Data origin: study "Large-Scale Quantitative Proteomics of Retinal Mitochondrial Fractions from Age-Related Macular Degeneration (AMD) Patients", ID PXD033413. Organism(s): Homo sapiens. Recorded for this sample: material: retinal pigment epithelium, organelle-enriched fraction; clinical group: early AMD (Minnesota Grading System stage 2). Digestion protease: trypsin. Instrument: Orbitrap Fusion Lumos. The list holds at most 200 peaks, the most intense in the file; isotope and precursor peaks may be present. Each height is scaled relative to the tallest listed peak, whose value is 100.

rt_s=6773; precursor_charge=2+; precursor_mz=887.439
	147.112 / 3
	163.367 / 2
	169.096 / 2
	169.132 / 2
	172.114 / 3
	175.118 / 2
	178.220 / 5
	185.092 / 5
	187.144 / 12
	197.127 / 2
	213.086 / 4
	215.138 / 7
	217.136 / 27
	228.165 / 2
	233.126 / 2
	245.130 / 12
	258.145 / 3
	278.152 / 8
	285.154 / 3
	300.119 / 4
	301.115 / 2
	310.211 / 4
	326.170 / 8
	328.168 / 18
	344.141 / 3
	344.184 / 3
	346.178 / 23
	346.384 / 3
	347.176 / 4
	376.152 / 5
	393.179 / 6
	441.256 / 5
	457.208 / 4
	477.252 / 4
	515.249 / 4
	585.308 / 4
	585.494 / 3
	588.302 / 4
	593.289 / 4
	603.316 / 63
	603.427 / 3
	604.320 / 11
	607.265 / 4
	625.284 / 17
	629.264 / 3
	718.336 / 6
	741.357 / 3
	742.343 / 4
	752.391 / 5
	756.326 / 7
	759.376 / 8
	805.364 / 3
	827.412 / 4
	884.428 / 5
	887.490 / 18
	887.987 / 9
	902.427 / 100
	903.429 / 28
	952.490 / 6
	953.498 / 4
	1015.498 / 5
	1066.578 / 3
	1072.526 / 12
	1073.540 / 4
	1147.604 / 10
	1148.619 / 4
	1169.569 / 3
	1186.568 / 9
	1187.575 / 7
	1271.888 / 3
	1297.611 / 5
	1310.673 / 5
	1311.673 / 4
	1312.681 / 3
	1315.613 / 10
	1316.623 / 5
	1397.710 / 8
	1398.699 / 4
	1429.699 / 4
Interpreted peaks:
- y1 +K, 147.112
- y2 +M, 278.152
- y3 +D, 393.179
- y5 +PL, 603.316
- y6 +D, 718.336
- y7 +S, 805.364
- y8 +P, 902.427
- y9 +I, 1015.498
- y10 +G, 1072.526
- y11 +N, 1186.568
- y12 +E, 1315.613
- b2 +MI, 245.130
- b3 +T, 346.178
- b5 +IE, 588.302
- b7 +NG, 759.376
- y3-17, 376.152
- y5-18, 585.308
- y8-18, 884.428
- y12-18, 1297.611
- b3-18, 328.168
- b4-18, 441.256
- b7-18, 741.357
- b7-17, 742.343
- b9-17, 952.490
- a2, 217.136
- internal-PS, 185.092
- internal-IT-28, 187.144
- internal-IT-18, 197.127
- internal-DP, 213.086
- internal-IT, 215.138
- internal-NGI, 285.154
- internal-PSD, 300.119
- internal-ENG, 301.115
- internal-DPL, 326.170
- internal-PLDM, 457.208
- internal-PSDPLD, 625.284
- y5 M+1, 604.320
- y8 M+1, 903.429
- b9-17 M+1, 953.498
- y11 M+1, 1187.575
- y12 M+1, 1316.623
Call: MITIENGIPSDPLDMK
Certainty: 99%
Other possibilities: -
Molecular formula: C76H128N18O26S2; Source protein: Collectrin (CLTRN, Q9HBJ8); Neutral mass: 1772.863 Da; Stretches of unproven order: M1-I2, P12-L13